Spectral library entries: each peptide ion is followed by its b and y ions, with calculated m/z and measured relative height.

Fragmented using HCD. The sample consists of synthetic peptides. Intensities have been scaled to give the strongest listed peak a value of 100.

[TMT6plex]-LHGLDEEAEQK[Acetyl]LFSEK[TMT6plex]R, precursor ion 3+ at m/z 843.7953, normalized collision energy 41
175.119/44 [y1]
240.660/7 [b2(2+)]
266.692/19 [y2(2+)]
269.171/14 [b3(2+)]
325.713/5 [b4(2+)]
331.213/3 [y3(2+)]
343.254/100 [b1]
374.729/4 [y4(2+)]
383.226/46 [b5(2+)]
447.748/26 [b6(2+)]
480.313/40 [b2]
504.806/5 [y6(2+)]
512.269/27 [b7(2+)]
532.377/29 [y2]
537.335/31 [b3]
547.788/11 [b8(2+)]
589.858/5 [y7(2+)]
650.419/14 [b4]
653.888/8 [y8(2+)]
661.419/4 [y3]
718.409/3 [y9(2+)]
748.451/13 [y4]
753.927/5 [y10(2+)]
765.446/31 [b5]
818.449/5 [y11(2+)]
882.970/5 [y12(2+)]
894.488/12 [b6]
895.520/17 [y5]
940.484/3 [y13(2+)]
1008.604/14 [y6]
1023.531/13 [b7]
1025.536/6 [y15(2+)]
1094.066/5 [y16(2+)]
1094.568/11 [b8]
1178.709/10 [y7]
1223.611/8 [b9]
1306.768/9 [y8]
1351.669/6 [b10]
1435.811/4 [y9]
1506.848/5 [y10]

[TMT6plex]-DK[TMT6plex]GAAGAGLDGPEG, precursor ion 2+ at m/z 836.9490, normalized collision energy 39
205.082/8 [y2]
302.135/67 [y3]
345.197/31 [b1]
359.156/15 [y4]
474.183/2 [y5]
515.308/46 [b7(2+)]
543.819/100 [b8(2+)]
600.361/17 [b9(2+)]
657.875/83 [b10(2+)]
686.385/25 [b11(2+)]
702.455/8 [b2]
734.912/1 [b12(2+)]
759.477/11 [b3]
799.433/3 [b13(2+)]
830.514/15 [b4]
901.551/12 [b5]
958.572/13 [b6]
1029.609/10 [b7]
1086.631/18 [b8]
1199.715/4 [b9]
1314.742/13 [b10]
1371.763/5 [b11]

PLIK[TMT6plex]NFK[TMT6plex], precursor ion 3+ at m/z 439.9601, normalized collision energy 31
211.144/45 [b2]
262.176/2 [y2(2+)]
324.228/3 [b3]
341.247/19 [b4(2+)]
376.276/81 [y1]
497.826/77 [y4(2+)]
554.368/100 [y5(2+)]
610.910/45 [y6(2+)]
637.387/31 [y3]

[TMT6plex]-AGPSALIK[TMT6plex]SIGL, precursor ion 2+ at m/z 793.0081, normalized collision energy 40
189.123/1 [y2]
301.207/100 [b1]
302.207/8 [y3]
358.229/63 [b2]
455.282/5 [b3]
542.314/31 [b4]
598.892/79 [b8(2+)]
613.351/82 [b5]
642.408/77 [b9(2+)]
642.908/32 [y11(2+)]
698.950/17 [b10(2+)]
726.435/97 [b6]
727.461/32 [b11(2+)]
746.497/56 [y5]
839.519/54 [b7]
859.581/24 [y6]
972.665/11 [y7]
1043.703/7 [y8]
1130.735/4 [y9]
1227.787/10 [y10]
1284.809/11 [y11]

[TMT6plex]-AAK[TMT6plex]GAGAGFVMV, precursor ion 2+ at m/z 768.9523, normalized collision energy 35
249.127/7 [y2]
301.207/4 [b1]
372.244/2 [b2]
457.795/5 [b6(2+)]
493.313/10 [b7(2+)]
521.824/49 [b8(2+)]
595.358/100 [b9(2+)]
644.893/56 [b10(2+)]
710.413/12 [b11(2+)]
729.502/2 [b3]
857.561/2 [b5]
914.582/2 [b6]
985.620/2 [b7]
1042.641/3 [b8]
1189.709/5 [b9]
1288.778/2 [b10]

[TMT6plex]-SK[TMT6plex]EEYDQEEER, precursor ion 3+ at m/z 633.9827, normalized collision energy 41
175.119/79 [y1]
304.162/60 [y2]
317.202/7 [b1]
337.734/6 [b2(2+)]
402.255/13 [b3(2+)]
433.204/17 [y3]
466.776/36 [b4(2+)]
548.308/10 [b5(2+)]
605.821/100 [b6(2+)]
669.851/27 [b7(2+)]
690.305/57 [y5]
734.372/28 [b8(2+)]
798.893/10 [b9(2+)]
805.332/9 [y6]
863.415/12 [b10(2+)]
968.396/14 [y7]
1097.438/8 [y8]
1210.636/5 [b6]
1226.481/5 [y9]

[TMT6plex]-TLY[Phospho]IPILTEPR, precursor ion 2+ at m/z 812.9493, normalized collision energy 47
175.119/40 [y1]
272.172/100 [y2]
331.218/34 [b1]
401.214/3 [y3]
444.302/35 [b2]
502.262/5 [y4]
615.346/7 [y5]
687.332/33 [b3]
728.430/2 [y6]
800.416/15 [b4]
825.483/10 [y7]
938.567/2 [y8]

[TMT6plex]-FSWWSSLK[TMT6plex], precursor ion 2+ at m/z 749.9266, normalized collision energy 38
376.276/100 [y1]
377.239/91 [b1]
464.271/93 [b2]
489.360/32 [y2]
576.392/44 [y3]
650.350/58 [b3]
663.424/82 [y4]
836.429/25 [b4]
849.503/52 [y5]
923.461/17 [b5]
1010.493/15 [b6]
1035.583/18 [y6]
1122.615/31 [y7]